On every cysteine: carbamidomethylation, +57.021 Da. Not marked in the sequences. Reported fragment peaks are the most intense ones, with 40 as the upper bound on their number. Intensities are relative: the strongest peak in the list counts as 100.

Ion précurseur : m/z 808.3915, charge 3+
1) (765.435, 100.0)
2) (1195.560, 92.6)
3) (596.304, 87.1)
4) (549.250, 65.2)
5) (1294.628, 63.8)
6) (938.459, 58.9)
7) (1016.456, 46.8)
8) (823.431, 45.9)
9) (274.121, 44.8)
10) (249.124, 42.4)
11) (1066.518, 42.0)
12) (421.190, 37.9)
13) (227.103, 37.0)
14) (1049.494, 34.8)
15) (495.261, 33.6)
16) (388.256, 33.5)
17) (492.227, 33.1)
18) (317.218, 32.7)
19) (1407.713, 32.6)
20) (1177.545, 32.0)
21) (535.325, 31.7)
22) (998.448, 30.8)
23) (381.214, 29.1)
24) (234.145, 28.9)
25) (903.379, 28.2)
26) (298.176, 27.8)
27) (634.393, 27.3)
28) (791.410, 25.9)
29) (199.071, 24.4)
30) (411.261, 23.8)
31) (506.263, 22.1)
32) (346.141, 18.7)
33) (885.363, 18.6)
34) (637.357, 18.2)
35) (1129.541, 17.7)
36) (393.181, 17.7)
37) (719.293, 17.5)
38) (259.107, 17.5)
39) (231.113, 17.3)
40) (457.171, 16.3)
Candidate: EFSEPEPSIIVEQDNITNFSK, near certain
PTMs: none; Chemical formula: C107H163N25O39; Explained intensity: 64%; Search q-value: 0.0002; Source protein: Uncharacterized protein LOC113501503 (LOC113501503, A0A7E5WCM8); Observed mass: 2422.153 Da; Residues whose order the peaks leave open: E1-E6, P7-S8, N15-I16, S20-K21
Peak labels: y10 (1195.560); y5 (596.304); y11 (1294.628); y8 (938.459); b9 (1016.456); y7 (823.431); a2 (249.124); y9 (1066.518); EP internal (227.103); y9-NH3 (1049.494); y4 (495.261); y12 (1407.713); y10-H2O (1177.545); b9-H2O (998.448); y3 (381.214); y2 (234.145); b8 (903.379); PSI internal (298.176); PSII internal (411.261); b3-H2O (346.141); b8-H2O (885.363); PEPSII internal (637.357); b10 (1129.541); b6 (719.293); b2-H2O (259.107)

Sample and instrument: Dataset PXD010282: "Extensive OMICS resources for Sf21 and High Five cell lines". Species in the dataset: Spodoptera frugiperda and Trichoplusia ni. Recorded for this sample: strain: High Five; material: cells; extract: tryptic peptides, high pH reversed-phase prefractionated; method: MaxQuant Andromeda peak list, HCD FTMS. The peptides result from digestion with trypsin. The software merged each recognised isotope cluster into one peak at charge 1.